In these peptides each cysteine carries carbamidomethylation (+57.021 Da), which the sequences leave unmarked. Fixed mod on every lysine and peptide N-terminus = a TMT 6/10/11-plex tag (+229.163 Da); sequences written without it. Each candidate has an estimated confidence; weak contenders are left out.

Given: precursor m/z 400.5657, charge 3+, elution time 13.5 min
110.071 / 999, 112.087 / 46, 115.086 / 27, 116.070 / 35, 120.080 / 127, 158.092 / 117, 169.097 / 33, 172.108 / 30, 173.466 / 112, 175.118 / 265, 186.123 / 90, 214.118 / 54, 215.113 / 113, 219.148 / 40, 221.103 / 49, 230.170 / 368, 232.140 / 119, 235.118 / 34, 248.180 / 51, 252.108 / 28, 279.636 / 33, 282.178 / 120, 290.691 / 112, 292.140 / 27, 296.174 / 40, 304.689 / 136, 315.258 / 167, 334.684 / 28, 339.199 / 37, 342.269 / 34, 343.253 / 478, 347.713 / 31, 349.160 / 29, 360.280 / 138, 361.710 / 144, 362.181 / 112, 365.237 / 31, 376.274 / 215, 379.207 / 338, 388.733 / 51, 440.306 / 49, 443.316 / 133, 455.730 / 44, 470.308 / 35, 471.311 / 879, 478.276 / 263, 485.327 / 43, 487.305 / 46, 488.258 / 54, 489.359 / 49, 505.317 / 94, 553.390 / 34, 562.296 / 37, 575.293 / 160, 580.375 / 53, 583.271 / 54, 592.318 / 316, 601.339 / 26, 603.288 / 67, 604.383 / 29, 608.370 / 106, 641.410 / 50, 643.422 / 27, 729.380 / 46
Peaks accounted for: 175.118 y1 +R, 232.140 y2 +G, 379.207 y3 +F, 478.276 y4 +V, 592.318 y5 +N, 729.380 y6 +H, 343.253 b1 +I, 471.311 b2 +Q, 608.370 b3 +H, 304.689 b3(2+), 361.710 b4(2+) +N, 158.092 y1-NH3, 215.113 y2-NH3, 362.181 y3-NH3, 575.293 y5-NH3, 296.174 b3-NH3(2+), 315.258 a1, 443.316 a2, 580.375 a3, 186.123 internal NV-CO, 214.118 internal NV, 252.108 internal HN, 110.071 immonium H, 112.087 immonium R-NH3, 120.080 immonium F, 230.170 cleaved tag
Potential peptides: {"IQHNVFGR": "99%"}
PTMs: only the fixed ones
Formula: C51[13C]4H87N16[15N]O13
Precursor mass error: -1.8 ppm
Matched intensity: 74%
Observed mass: 1198.675 Da
Order taken from the database: none

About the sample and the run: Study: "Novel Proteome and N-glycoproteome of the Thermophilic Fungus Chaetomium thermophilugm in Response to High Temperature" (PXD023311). The sample derives from Thermochaetoides thermophila. Sample conditions: strain: CGMCC 3.17990; material: mycelium; medium: CCM medium; time: 3 days growth; temperature: 30, 50 and 55 °C mixed in one TMT set; fraction: 10. The digestion used trypsin. The measurements used Q Exactive Plus as the mass spectrometer and HCD for fragmentation.